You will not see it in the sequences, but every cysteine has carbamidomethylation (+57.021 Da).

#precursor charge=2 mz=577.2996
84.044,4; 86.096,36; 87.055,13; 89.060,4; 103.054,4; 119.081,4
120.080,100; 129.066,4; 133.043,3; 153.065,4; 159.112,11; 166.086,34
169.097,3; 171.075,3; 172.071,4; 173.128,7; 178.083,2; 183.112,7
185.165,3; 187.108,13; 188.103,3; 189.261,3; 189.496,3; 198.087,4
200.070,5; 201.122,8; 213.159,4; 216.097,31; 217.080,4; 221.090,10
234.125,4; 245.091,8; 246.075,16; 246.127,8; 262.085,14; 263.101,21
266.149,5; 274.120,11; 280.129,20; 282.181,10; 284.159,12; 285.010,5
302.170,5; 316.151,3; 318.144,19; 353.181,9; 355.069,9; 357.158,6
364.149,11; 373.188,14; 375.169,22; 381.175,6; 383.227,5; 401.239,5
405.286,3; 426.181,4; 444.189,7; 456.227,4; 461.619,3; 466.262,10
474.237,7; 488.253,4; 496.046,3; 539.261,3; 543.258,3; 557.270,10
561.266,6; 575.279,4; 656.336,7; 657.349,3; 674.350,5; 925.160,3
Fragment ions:
Imm-L/I: 86.096
Imm-N: 87.055
Imm-F: 120.080
Imm-C(cam): 133.043
a2+: 159.112
y1+: 166.086
b2-H2O+: 169.097
internal-SL-CO: 173.128
internal-SL-H2O: 183.112
internal-LV-CO: 185.165
b2+: 187.108
internal-TN-CO: 188.103
internal-TN-H2O: 198.087
internal-SL: 201.122
internal-LV: 213.159
internal-TN: 216.097
internal-CL-CO: 246.127
internal-TC: 262.085
y2-NH3+: 263.101
internal-CL: 274.120
y2+: 280.129
b3-H2O+: 282.181
internal-SLT-H2O: 284.159
internal-SLT: 302.170
internal-LTC-H2O: 357.158
y3-NH3+: 364.149
internal-CLV: 373.188
internal-LTC: 375.169
y3+: 381.175
b4-H2O+: 383.227
b4+: 401.239
internal-TCLV: 474.237
internal-LTCL: 488.253
b5-H2O+: 543.258
b5+: 561.266
b6-H2O+: 656.336
b6+: 674.350
Call: VSLTCLVTNF, 99%
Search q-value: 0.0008
Measured neutral mass: 1152.585 Da
Cleavage: one end was not made by the enzyme

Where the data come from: The sample was obtained from Mus musculus. Sample conditions: strain: C57BL/6J; material: testis; time: 8 weeks of age; extract: calmodulin immunoprecipitation eluate. The protease used was trypsin. Measured on Q Exactive HF. Where isotope peaks gave a fragment's charge, it was converted to its singly charged m/z.